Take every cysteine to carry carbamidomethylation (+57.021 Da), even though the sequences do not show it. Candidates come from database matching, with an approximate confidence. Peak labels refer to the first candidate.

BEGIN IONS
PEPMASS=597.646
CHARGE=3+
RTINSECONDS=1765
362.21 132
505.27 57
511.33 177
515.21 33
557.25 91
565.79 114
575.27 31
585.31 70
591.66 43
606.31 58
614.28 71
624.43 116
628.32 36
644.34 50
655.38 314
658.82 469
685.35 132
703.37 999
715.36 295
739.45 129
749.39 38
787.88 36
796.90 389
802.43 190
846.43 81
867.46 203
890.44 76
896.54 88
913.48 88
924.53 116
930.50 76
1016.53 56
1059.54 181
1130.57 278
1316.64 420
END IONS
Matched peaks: y4 at 505.27, y5 at 606.31, y6 at 703.37, y7 at 802.43, y8 at 930.50, y9 at 1059.54, y10 at 1130.57, y10^2 at 565.79, y12 at 1316.64, y12^2 at 658.82, y13^2 at 715.36, y14^2 at 796.90, y15^2 at 846.43, b3 at 362.21, y6-H2O at 685.35, y8-NH3 at 913.48, y14-H2O^2 at 787.88
Candidate: VVYLGEAEQVPTKDDK
Estimated probability: 0.99
Formula: C79H127N19O28 | Monoisotopic mass: 1789.9098 Da | Matched intensity: 70% | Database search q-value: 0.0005 | Neutral mass: 1789.916 Da

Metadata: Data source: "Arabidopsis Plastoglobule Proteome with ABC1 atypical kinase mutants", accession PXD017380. organism=Arabidopsis thaliana. Sample details: strain: Col-0; time: 2.5 weeks growth; medium: soil, 16 hour photoperiod. Protein cleavage by trypsin. The instrument was Q Exactive.